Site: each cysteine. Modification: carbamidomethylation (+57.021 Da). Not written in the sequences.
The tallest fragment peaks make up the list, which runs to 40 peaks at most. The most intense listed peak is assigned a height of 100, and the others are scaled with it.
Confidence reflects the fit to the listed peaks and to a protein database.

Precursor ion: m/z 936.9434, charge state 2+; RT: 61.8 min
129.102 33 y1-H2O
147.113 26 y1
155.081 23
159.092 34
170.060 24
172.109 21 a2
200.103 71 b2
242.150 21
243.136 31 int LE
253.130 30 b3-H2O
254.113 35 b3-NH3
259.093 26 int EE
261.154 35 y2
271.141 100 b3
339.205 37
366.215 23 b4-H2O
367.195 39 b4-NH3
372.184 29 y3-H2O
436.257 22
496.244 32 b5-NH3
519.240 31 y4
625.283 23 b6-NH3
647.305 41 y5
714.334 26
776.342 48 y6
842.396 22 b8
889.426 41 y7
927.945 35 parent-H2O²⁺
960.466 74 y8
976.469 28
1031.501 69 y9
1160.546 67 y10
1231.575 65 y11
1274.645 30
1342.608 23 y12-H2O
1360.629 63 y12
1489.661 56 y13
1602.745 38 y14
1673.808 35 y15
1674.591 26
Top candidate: QAALEEAEAALEQEENK (99%)
Mods: none
Chemical formula: C77H125N21O33
Precursor mass error: -1.4 ppm
Bond coverage: 14 of 16
Measured neutral mass: 1871.872 Da
Peptide ends: one end was not made by the enzyme

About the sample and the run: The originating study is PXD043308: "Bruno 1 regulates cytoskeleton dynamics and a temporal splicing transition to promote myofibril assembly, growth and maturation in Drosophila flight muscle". Taxonomy: Drosophila melanogaster. The proteins underwent trypsin digestion. Measured on Q Exactive HF (HCD).